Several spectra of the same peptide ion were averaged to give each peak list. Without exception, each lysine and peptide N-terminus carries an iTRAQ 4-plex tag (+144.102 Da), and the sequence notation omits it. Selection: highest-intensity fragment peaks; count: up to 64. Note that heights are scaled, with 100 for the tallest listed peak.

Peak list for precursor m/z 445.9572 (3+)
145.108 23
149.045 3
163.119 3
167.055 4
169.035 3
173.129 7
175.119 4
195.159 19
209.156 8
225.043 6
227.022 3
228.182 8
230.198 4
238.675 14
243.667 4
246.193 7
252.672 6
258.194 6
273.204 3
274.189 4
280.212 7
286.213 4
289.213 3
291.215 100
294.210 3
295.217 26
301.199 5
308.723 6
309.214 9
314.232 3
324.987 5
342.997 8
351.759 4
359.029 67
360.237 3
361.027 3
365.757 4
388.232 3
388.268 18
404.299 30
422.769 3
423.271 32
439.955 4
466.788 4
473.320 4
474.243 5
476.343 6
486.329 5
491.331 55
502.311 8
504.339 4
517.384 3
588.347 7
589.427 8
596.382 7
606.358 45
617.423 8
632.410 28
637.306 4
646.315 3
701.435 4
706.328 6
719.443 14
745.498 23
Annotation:
291.215	y1 +K
404.299	y2 +L
491.331	y3 +S
606.358	y4 +D
719.443	y5 +I
209.156	b1 2+ +K
504.339	b2 +S
252.672	b2 2+
617.423	b3 +I
309.214	b3 2+
365.757	b4 2+ +I
423.271	b5 2+ +D
466.788	b6 2+ +S
273.204	y1-H2O
274.189	y1-NH3
473.320	y3-H2O
588.347	y4-H2O
701.435	y5-H2O
486.329	b2-H2O
243.667	b2-H2O 2+
476.343	a2
589.427	a3
439.955	precursor-H2O 3+
145.108	intact tag
Possible sequences:
* KSIIDSLK - 99%
Molecular formula: C52[13C]9H110N13[15N]3O16; Calculated mass: 1334.8499 Da

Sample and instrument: The sample derives from Plasmodium falciparum. Fragmented using HCD.